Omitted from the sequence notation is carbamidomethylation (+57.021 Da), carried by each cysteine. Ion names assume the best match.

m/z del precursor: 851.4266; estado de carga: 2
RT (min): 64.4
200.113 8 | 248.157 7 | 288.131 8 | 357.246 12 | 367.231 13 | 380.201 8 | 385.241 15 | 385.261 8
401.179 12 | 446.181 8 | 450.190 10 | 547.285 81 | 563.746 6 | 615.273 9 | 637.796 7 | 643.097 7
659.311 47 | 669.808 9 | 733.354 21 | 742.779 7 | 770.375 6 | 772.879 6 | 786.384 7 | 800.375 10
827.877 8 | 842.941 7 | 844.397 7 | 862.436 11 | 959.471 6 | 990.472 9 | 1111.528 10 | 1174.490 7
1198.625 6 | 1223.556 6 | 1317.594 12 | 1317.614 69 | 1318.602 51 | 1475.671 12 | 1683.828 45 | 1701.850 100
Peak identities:
| m/z | ion |
|---|---|
| 547.285 | y_5+ |
| 1317.614 | y_11+ |
| 659.311 | y_11++ |
| 733.354 | y_6+ |
| 385.241 | b_4+ |
| 367.231 | b_4-H2O+ |
| 357.246 | a_4+ |
| 401.179 | internal PAMT |
| 1475.671 | y_13+ |
| 990.472 | y_8+ |
| 248.157 | y_2+ |
| 786.384 | y_14-NH3++ |
| 844.397 | y_7-NH3+ |
Best match: LLGTPTEEQWPAMTK (0.90)
Elemental formula: C76H120N18O24S
Theoretical neutral mass: 1700.8444 Da
Mass error: -3.4 ppm
Cleavages seen: 6 of 14
Protein match: Cyclin-dependent kinase 5 (CDK5, Q02399)
Location: 218-232
Residues whose order the peaks leave open: G3-T4, P5-E7, E8-Q9, P11-M13, T14-K15

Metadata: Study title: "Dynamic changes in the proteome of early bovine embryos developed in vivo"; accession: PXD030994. Sample from Bos taurus. Experimental condition: strain: Holstein (donor dams); material: pooled embryos; setting: developed in vivo; time: 8-12 cell stage. Protein digestion was performed with trypsin. Instrument: timsTOF Pro.